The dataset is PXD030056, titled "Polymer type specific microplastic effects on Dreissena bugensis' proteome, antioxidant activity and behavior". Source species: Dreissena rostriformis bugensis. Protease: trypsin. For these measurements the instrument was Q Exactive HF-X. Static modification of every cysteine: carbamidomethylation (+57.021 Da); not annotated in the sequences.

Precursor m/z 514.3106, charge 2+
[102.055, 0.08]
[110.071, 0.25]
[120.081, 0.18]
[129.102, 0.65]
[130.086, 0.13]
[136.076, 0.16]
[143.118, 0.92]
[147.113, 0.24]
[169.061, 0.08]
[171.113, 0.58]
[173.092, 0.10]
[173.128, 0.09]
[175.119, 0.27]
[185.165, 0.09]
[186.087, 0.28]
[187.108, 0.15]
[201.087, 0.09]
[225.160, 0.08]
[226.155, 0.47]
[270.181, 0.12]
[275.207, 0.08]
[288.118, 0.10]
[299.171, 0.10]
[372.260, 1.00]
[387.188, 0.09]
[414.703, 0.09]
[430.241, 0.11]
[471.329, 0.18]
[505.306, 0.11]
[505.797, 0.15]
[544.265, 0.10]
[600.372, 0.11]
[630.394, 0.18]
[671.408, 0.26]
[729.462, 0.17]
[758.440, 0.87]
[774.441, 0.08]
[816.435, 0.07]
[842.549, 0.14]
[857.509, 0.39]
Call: GIVSAEVPKK - 0.99
Modified residues: none | Chemical formula: C46H82N12O14 | Theoretical neutral mass: 1026.6073 Da | Mass error: -0.7 ppm | Explained intensity: 73% | Cleavages seen: 8 of 9 | Measured neutral mass: 1026.607 Da | Termini: one end was not made by the enzyme
Peak assignments:
[102.055, 0.08] [imm. E]
[110.071, 0.25] [unknown]
[120.081, 0.18] [unknown]
[129.102, 0.65] [y_1-H2O]
[130.086, 0.13] [y_1-NH3]
[136.076, 0.16] [unknown]
[143.118, 0.92] [a_2]
[147.113, 0.24] [y_1]
[169.061, 0.08] [unknown]
[171.113, 0.58] [b_2]
[173.092, 0.10] [internal-AE-CO]
[173.128, 0.09] [unknown]
[175.119, 0.27] [unknown]
[185.165, 0.09] [unknown]
[186.087, 0.28] [unknown]
[187.108, 0.15] [internal-VS]
[201.087, 0.09] [internal-AE]
[225.160, 0.08] [unknown]
[226.155, 0.47] [internal-PK]
[270.181, 0.12] [b_3]
[275.207, 0.08] [y_2]
[288.118, 0.10] [internal-SAE]
[299.171, 0.10] [unknown]
[372.260, 1.00] [y_3]
[387.188, 0.09] [internal-VSAE]
[414.703, 0.09] [unknown]
[430.241, 0.11] [unknown]
[471.329, 0.18] [y_4]
[505.306, 0.11] [precursor-H2O^2]
[505.797, 0.15] [precursor-NH3^2]
[544.265, 0.10] [unknown]
[600.372, 0.11] [y_5]
[630.394, 0.18] [unknown]
[671.408, 0.26] [y_6]
[729.462, 0.17] [unknown]
[758.440, 0.87] [y_7]
[774.441, 0.08] [unknown]
[816.435, 0.07] [unknown]
[842.549, 0.14] [unknown]
[857.509, 0.39] [y_8]